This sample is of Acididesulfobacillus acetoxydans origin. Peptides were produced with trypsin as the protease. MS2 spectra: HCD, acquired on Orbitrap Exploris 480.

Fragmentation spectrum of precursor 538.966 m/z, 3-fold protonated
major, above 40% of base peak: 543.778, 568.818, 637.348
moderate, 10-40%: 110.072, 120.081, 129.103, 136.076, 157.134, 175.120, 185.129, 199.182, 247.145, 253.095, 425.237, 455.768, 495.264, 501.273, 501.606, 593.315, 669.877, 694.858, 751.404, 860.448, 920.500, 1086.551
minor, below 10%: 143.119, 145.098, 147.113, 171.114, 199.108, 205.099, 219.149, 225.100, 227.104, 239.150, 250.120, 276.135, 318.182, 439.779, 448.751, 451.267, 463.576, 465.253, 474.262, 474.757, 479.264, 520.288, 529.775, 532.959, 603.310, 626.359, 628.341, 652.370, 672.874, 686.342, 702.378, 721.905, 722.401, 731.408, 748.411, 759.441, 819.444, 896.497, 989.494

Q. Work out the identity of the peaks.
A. y1 +R = 175.120; y7++ = 455.768; y8++ +E = 520.288; y9++ +P = 568.818; y10++ +H = 637.348; y10+++ = 425.237; y11++ +D = 694.858; y11+++ = 463.576; y12++ +L = 751.404; y12+++ = 501.273; b4 = 479.264; y10-H2O++ = 628.341; y11-NH3++ = 686.342; a2 = 199.182; a4 = 451.267; precursor-H2O+++ = 532.959; imm. H = 110.072; imm. F = 120.081; imm. Y = 136.076; y12+++ 13C = 501.606

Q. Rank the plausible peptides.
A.
* ILDHPEFGVLYRR, 0.99
Looks chimeric with: LAVFVPEEAEEKVR (3+), giving b2 = 185.129; y6 = 731.408; y7 = 860.448; y8 = 989.494; y9 = 1086.551